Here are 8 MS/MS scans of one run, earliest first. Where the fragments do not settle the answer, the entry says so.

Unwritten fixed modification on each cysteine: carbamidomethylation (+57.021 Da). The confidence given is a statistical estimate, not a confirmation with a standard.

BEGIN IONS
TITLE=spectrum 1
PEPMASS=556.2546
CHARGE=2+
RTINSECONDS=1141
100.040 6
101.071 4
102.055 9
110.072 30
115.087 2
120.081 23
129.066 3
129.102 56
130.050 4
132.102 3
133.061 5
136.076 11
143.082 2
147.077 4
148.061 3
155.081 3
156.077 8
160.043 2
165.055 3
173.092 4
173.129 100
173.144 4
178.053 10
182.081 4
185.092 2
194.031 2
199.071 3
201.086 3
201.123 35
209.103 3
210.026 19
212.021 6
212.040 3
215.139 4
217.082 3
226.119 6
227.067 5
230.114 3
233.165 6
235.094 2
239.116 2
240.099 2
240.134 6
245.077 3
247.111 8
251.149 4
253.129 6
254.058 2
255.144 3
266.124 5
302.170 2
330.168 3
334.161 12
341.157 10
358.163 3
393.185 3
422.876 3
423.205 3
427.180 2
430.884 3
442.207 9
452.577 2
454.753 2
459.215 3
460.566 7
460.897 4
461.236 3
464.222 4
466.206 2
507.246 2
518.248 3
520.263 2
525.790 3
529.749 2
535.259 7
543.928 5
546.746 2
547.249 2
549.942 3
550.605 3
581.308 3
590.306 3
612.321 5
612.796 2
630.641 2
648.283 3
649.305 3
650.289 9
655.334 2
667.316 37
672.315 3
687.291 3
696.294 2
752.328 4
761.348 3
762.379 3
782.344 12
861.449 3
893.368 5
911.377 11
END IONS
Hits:
  SLEDPQTHAN | very strong
Chemical formula: C45H70N14O19
Taxon: Homo sapiens
Observed mass: 1110.495 Da
Fragment annotation:
* 101.071 = Imm-Q
* 102.055 = Imm-E
* 110.072 = Imm-H
* 133.061 = y1
* 173.129 = a2
* 201.123 = b2
* 209.103 = internal HA
* 217.082 = internal ED-CO
* 226.119 = internal PQ
* 227.067 = internal ED-H2O
* 230.114 = internal QT
* 239.116 = internal TH
* 245.077 = internal ED
* 302.170 = a3
* 330.168 = b3
* 334.161 = y6++
* 341.157 = y3
* 358.163 = internal LED
* 427.180 = b4-H2O
* 442.207 = y4
* 535.259 = internal PQTHA
* 547.249 = precursor-H2O++
* 649.305 = y6-H2O
* 650.289 = y6-NH3
* 667.316 = y6
* 782.344 = y7
* 893.368 = y8-H2O

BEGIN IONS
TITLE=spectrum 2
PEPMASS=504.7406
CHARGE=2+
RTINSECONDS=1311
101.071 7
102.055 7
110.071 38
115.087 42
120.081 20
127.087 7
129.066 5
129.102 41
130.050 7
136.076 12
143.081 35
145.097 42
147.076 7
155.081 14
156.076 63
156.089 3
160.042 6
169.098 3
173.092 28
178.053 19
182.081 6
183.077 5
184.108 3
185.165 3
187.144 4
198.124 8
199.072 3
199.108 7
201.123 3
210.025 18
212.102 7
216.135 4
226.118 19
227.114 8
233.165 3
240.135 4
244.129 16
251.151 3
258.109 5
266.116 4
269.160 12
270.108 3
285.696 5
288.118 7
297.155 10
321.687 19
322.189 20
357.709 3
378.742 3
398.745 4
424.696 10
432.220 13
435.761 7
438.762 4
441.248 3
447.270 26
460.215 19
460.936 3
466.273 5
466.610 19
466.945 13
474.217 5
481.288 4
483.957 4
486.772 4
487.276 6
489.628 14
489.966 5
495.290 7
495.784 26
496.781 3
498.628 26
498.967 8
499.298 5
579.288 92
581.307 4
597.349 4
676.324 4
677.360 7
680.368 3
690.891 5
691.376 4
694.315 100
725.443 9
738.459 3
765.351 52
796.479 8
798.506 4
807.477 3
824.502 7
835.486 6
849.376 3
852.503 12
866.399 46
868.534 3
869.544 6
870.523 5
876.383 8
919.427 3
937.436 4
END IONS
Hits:
  AATADFREQ | very strong
Chemical formula: C42H65N13O16
Taxon: Homo sapiens
Observed mass: 1007.467 Da
Fragment annotation:
* 101.071 = Imm-Q
* 102.055 = Imm-E
* 115.087 = a2
* 120.081 = Imm-F
* 129.066 = y1-H2O
* 130.050 = y1-NH3
* 143.081 = b2
* 145.097 = internal AT-CO
* 147.076 = y1
* 155.081 = internal AT-H2O
* 173.092 = internal AT
* 216.135 = a3
* 226.118 = b3-H2O
* 244.129 = b3
* 258.109 = y2-H2O
* 270.108 = internal TAD-H2O
* 288.118 = internal TAD
* 297.155 = b4-H2O
* 424.696 = y7-H2O++
* 432.220 = y3
* 460.215 = y8-H2O++
* 579.288 = y4
* 694.315 = y5
* 765.351 = y6
* 849.376 = y7-NH3
* 866.399 = y7
* 919.427 = y8-H2O
* 937.436 = y8

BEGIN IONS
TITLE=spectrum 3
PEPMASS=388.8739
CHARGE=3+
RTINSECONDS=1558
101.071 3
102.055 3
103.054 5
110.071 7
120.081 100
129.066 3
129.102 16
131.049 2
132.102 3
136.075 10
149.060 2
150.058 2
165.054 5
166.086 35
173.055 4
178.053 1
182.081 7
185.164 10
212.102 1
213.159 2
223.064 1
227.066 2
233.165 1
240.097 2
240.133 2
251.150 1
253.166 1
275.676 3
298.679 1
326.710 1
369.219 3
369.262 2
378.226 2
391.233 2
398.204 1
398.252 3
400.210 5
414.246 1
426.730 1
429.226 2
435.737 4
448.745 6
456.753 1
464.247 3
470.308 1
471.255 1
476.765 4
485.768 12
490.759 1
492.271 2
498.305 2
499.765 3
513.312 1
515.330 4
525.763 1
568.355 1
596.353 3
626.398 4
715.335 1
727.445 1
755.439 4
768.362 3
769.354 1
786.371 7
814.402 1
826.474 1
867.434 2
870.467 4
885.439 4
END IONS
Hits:
  LVREKEDGAF picked at isotope +1 | very strong
Chemical formula: C51H82N14O17
Taxon: Homo sapiens
Observed mass: 1163.600 Da (M+1 peak)
Fragment annotation:
* 101.071 = internal GA-CO
* 102.055 = Imm-E
* 120.081 = Imm-F
* 129.066 = internal GA
* 166.086 = y1
* 173.055 = internal DG
* 185.164 = a2
* 213.159 = b2
* 369.219 = b6-H2O++
* 369.262 = b3
* 378.226 = b6++
* 414.246 = internal REK
* 426.730 = b7-H2O++
* 435.737 = b7++
* 464.247 = b8++
* 470.308 = a4
* 490.759 = b9-H2O++
* 498.305 = b4
* 499.765 = b9++
* 513.312 = internal VREK
* 525.763 = y9++
* 626.398 = b5
* 727.445 = a6
* 755.439 = b6
* 870.467 = b7

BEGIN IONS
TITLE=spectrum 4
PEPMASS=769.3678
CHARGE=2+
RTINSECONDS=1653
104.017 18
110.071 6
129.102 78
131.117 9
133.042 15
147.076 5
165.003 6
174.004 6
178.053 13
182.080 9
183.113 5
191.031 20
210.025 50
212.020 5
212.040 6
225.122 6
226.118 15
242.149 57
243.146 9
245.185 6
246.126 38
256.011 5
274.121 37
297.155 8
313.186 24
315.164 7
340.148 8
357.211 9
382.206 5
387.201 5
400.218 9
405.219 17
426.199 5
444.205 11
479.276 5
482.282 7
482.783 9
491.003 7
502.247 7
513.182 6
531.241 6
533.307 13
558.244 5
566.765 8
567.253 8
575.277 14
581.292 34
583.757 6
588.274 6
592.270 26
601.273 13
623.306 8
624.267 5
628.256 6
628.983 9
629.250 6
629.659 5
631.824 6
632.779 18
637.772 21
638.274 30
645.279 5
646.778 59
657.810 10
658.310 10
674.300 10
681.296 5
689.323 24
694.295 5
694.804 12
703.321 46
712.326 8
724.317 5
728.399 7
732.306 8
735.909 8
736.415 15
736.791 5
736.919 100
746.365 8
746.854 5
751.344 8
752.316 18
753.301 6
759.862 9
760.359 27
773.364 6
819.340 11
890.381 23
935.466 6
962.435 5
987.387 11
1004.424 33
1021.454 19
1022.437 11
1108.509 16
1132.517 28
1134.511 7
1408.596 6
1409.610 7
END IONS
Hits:
  KGEESNSSANKCLL picked at isotope +1 | very strong
Chemical formula: C61H105N19O25S
Observed mass: 1536.721 Da (M+1 peak)
Fragment annotation:
* 133.042 = Imm-C(cam)
* 245.185 = y2
* 297.155 = b3-H2O
* 315.164 = b3
* 405.219 = y3
* 426.199 = b4-H2O
* 444.205 = b4
* 531.241 = b5
* 533.307 = y4
* 558.244 = b11-NH3++
* 566.765 = b11++
* 628.256 = b6-NH3
* 637.772 = b12-H2O++
* 638.274 = b12-NH3++
* 645.279 = b6
* 646.778 = b12++
* 694.804 = b13-NH3++
* 703.321 = b13++
* 732.306 = b7
* 759.862 = precursor-H2O++
* 760.359 = precursor-NH3++
* 819.340 = b8
* 890.381 = b9
* 987.387 = b10-NH3
* 1004.424 = b10
* 1132.517 = b11

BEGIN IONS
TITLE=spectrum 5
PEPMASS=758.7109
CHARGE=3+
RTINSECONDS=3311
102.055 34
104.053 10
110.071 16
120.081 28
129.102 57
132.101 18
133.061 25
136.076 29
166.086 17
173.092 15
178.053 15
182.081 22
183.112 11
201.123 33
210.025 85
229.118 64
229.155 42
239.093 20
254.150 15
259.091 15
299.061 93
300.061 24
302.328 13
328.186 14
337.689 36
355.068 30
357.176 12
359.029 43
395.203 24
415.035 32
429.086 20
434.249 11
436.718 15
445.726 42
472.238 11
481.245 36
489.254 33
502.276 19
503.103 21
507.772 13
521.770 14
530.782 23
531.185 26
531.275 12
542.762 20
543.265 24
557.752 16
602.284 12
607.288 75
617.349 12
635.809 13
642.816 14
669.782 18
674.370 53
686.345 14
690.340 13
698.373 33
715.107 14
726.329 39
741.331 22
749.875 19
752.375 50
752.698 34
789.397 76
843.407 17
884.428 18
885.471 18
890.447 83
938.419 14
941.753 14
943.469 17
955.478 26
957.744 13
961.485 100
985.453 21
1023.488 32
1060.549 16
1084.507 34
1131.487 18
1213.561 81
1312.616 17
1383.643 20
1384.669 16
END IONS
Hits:
  VEVVRDGEAEEVATN[+0.9840]GKQRW picked at isotope +1 | strong
Chemical formula: C96H153N29O35
Taxon: Homo sapiens
Observed mass: 2273.111 Da (M+1 peak)
Fragment annotation:
* 102.055 = Imm-E
* 173.092 = internal AT
* 201.123 = a2
* 229.118 = b2
* 259.091 = internal EE
* 328.186 = b3
* 337.689 = y5++
* 395.203 = y6++
* 436.718 = y7-H2O++
* 445.726 = y7++
* 481.245 = y8++
* 489.254 = y3
* 521.770 = y9-H2O++
* 530.782 = y9++
* 542.762 = b10++
* 543.265 = b10++ isotope
* 607.288 = b11++
* 617.349 = y4
* 674.370 = y5
* 686.345 = y12-H2O++
* 698.373 = b6
* 752.375 = precursor-H2O+++
* 752.698 = precursor-NH3+++
* 789.397 = y6
* 884.428 = b17-NH3++
* 890.447 = y7
* 943.469 = y8-H2O
* 955.478 = b9
* 961.485 = y8
* 1060.549 = y9
* 1084.507 = b10
* 1213.561 = b11
* 1312.616 = b12

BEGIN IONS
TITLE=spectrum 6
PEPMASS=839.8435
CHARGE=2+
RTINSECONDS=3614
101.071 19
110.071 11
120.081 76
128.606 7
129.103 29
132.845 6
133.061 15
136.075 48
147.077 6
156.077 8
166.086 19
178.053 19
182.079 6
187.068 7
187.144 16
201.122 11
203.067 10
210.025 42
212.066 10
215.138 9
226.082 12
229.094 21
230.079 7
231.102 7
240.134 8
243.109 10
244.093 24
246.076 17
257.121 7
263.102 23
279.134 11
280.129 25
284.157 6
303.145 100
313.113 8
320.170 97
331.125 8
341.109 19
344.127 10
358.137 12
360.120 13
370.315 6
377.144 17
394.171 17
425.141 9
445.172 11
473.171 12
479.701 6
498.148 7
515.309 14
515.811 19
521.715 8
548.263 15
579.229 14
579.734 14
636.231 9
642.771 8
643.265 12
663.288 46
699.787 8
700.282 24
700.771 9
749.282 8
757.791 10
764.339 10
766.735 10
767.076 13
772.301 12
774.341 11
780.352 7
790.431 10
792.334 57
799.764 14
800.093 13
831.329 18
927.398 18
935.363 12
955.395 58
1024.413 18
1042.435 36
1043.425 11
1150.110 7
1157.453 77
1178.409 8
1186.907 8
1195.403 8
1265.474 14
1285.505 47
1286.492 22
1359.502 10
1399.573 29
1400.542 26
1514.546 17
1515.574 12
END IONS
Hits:
  YRPMDEYSN[+0.9840]QNNF | very strong
Chemical formula: C72H99N19O26S
Taxon: Homo sapiens
Observed mass: 1677.672 Da
Fragment annotation:
* 101.071 = Imm-Q
* 120.081 = Imm-F
* 136.075 = Imm-Y
* 166.086 = y1
* 203.067 = internal SN[+0.9840]
* 229.094 = internal NN
* 243.109 = internal QN
* 244.093 = internal N[+0.9840]Q
* 263.102 = y2-NH3
* 280.129 = y2
* 303.145 = b2-NH3
* 313.113 = internal SN[+0.9840]Q-H2O
* 320.170 = b2
* 331.125 = internal SN[+0.9840]Q
* 344.127 = internal PMD
* 358.137 = internal N[+0.9840]QN
* 377.144 = y3-NH3
* 394.171 = y3
* 473.171 = internal PMDE
* 521.715 = b8++
* 548.263 = b4
* 579.229 = b9++
* 579.734 = b9++ isotope
* 636.231 = internal PMDEY
* 643.265 = b10++
* 663.288 = b5
* 700.282 = b11++
* 764.339 = a6
* 792.334 = b6
* 831.329 = precursor-NH3++
* 927.398 = a7
* 955.395 = b7
* 1024.413 = b8-H2O
* 1042.435 = b8
* 1157.453 = b9
* 1285.505 = b10
* 1359.502 = y11
* 1399.573 = b11

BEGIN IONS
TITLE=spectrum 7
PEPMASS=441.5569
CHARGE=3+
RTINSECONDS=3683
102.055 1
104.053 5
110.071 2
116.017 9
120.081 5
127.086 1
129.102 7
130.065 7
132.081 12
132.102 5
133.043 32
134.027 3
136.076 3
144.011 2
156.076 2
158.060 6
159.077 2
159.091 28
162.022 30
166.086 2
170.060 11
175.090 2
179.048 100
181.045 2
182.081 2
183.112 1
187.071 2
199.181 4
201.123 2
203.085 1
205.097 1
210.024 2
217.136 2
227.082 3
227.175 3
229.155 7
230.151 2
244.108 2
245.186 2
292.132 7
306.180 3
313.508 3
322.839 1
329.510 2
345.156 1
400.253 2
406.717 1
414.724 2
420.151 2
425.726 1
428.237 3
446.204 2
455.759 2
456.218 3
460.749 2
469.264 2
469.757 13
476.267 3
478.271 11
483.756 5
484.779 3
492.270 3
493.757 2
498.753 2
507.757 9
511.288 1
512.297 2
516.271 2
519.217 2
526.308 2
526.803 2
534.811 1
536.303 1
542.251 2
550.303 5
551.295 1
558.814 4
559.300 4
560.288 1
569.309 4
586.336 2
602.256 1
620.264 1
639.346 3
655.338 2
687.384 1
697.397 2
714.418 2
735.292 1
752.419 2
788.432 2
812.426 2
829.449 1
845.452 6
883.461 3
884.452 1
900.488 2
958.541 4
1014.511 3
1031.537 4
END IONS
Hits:
  WGTKIKDAMIC | very strong
Chemical formula: C58H95N15O16S2
Taxon: Bos taurus
Observed mass: 1321.649 Da
Fragment annotation:
* 104.053 = Imm-M
* 133.043 = Imm-C(cam)
* 159.091 = Imm-W
* 179.048 = y1
* 244.108 = b2
* 292.132 = y2
* 345.156 = b3
* 400.253 = internal GTKI
* 406.717 = b7-NH3++
* 446.204 = internal KDAM
* 456.218 = b4-NH3
* 507.757 = b9-NH3++
* 516.271 = b9++
* 569.309 = b5-NH3
* 586.336 = b5
* 697.397 = b6-NH3
* 812.426 = b7-NH3
* 829.449 = b7
* 883.461 = b8-NH3
* 900.488 = b8
* 1014.511 = b9-NH3
* 1031.537 = b9

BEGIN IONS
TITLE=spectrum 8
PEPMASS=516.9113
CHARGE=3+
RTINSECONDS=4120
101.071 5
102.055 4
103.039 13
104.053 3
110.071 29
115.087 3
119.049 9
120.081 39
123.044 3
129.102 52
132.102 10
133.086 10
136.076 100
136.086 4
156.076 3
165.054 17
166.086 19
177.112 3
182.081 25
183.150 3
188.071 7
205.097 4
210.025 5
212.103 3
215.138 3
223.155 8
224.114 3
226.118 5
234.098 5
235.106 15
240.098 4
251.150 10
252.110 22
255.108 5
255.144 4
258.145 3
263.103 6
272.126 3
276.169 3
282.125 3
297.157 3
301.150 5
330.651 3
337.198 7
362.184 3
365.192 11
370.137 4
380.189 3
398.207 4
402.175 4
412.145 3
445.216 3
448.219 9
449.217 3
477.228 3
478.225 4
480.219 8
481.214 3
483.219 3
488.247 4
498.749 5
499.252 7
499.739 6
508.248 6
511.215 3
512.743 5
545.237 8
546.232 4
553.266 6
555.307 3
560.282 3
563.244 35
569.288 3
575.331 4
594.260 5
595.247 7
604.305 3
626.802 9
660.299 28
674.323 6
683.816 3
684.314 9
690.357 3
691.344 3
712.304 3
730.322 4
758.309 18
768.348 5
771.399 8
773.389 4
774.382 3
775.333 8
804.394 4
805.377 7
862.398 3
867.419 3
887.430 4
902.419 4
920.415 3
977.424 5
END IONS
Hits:
  DFKGDPIGGHIN[+0.9840]NY picked at isotope +1 | moderate
  DFKGDPIGGHINN[+0.9840]Y picked at isotope +1 | very weak
Taxon: Homo sapiens
Observed mass: 1547.712 Da (M+1 peak)
Fragment annotation under the best match:
* 110.071 = Imm-H
* 120.081 = Imm-F
* 136.076 = Imm-Y
* 182.081 = y1
* 223.155 = internal HI-CO
* 235.106 = a2
* 251.150 = internal HI
* 252.110 = internal GGH
* 263.103 = b2
* 276.169 = internal FK
* 282.125 = b5++
* 301.150 = internal KGD
* 330.651 = b6++
* 365.192 = internal IGGH
* 448.219 = b4
* 480.219 = internal HIN[+0.9840]N
* 512.743 = b10++
* 545.237 = b5-H2O
* 560.282 = b11-H2O++
* 563.244 = b5
* 569.288 = b11++
* 575.331 = internal PIGGHI
* 626.802 = b12++
* 660.299 = b6
* 683.816 = b13++
* 684.314 = b13++ isotope
* 758.309 = y7-NH3
* 773.389 = b7
* 775.333 = y7
* 887.430 = b9

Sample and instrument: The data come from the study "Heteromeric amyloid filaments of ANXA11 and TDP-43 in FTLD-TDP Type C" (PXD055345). In terms of species, the sample is from Homo sapiens. Sample details: material: prefrontal cortex, sarkosyl-insoluble filament extract; clinical group: FTLD-TDP type C; extract: sarkosyl-insoluble, chymotrypsin digest; fraction: 1. The digestion used chymotrypsin. Run on Q Exactive Plus, fragmented with HCD.